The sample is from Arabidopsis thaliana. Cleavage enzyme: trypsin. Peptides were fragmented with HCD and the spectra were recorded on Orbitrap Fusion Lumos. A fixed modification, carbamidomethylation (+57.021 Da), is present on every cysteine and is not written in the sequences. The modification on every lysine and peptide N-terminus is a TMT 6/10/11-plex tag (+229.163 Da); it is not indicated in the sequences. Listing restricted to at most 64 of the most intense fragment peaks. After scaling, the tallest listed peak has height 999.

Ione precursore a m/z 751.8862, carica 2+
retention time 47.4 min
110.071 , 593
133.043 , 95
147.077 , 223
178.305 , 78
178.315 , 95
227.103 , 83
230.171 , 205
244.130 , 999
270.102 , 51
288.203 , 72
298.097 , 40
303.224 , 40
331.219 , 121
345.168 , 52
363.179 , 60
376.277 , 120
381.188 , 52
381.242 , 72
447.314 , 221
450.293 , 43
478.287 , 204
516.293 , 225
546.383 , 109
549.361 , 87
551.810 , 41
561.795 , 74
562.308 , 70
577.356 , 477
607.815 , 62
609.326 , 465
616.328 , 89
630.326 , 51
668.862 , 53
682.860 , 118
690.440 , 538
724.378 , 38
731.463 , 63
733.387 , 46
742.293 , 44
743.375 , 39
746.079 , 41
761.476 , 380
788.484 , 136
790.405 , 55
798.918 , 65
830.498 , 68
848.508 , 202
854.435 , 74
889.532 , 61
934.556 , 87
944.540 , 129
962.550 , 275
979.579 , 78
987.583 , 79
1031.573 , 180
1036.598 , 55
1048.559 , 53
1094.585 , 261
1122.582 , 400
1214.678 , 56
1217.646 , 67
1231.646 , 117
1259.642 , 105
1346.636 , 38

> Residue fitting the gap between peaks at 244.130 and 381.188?
A gap of 137.058 fits histidine (H), residue mass 137.059.

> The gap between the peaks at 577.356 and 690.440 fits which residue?
Observed 113.084, residue mass 113.084, matched to leucine or isoleucine (L/I).

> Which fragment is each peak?
ion	m/z
y1+	147.077
y2+	244.130
y3+	381.188
y6+	742.293
b1+	331.219
b2+	478.287
b3+	577.356
b4+	690.440
b5+	761.476
b6+	848.508
b7+	962.550
b8+	1122.582
b9+	1259.642
b9++	630.326
y2-NH3+	227.103
y3-H2O+	363.179
b6-H2O+	830.498
b7-H2O+	944.540
a1+	303.224
a2+	450.293
a3+	549.361
a7+	934.556
a8+	1094.585
a9+	1231.646
prec-NH3++	743.375
int(CH-CO)	270.102
int(CH)	298.097
H immonium	110.071
C(cam) immonium	133.043
tag ion	230.171

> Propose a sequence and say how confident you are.
TFVIASNCHPQ (high, 99%)

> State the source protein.
Glycine dehydrogenase (decarboxylating) 1, mitochondrial (GLDP1, Q94B78), residues 238 to 248 (other genes whose proteins hold it: 6).

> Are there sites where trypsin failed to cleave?
Zero.

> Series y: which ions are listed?
y1, y2, y3 and y6.